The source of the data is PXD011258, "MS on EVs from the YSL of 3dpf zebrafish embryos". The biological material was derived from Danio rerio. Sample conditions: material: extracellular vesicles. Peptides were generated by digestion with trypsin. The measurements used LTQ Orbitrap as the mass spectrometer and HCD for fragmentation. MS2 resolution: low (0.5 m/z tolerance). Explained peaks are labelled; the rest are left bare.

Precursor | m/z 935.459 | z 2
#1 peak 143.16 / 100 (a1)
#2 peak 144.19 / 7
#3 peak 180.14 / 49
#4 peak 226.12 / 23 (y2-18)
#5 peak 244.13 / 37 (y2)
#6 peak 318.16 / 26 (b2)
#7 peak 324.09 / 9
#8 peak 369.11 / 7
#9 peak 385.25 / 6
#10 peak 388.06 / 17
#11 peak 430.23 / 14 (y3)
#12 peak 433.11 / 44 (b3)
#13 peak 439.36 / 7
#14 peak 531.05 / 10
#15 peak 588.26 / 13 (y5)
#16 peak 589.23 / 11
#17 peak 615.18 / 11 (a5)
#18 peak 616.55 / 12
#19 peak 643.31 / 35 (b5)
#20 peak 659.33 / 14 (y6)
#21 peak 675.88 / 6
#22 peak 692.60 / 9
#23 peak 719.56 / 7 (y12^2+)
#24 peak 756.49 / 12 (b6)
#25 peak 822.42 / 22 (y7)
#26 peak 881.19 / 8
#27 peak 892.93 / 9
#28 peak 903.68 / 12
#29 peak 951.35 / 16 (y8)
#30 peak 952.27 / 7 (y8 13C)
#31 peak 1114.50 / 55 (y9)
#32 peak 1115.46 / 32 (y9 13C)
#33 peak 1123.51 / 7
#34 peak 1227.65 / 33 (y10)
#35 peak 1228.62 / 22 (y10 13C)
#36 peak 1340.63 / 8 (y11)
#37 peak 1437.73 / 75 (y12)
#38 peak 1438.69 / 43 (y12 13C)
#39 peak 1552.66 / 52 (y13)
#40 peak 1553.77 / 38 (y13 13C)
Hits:
- [Carbamidomethyl]-LM[Oxidation]DPLLYEYAGTWPK (90%)
Monoisotopic mass: 1868.9019 Da; Share of listed intensity explained: 80%; Neutral mass: 1868.903 Da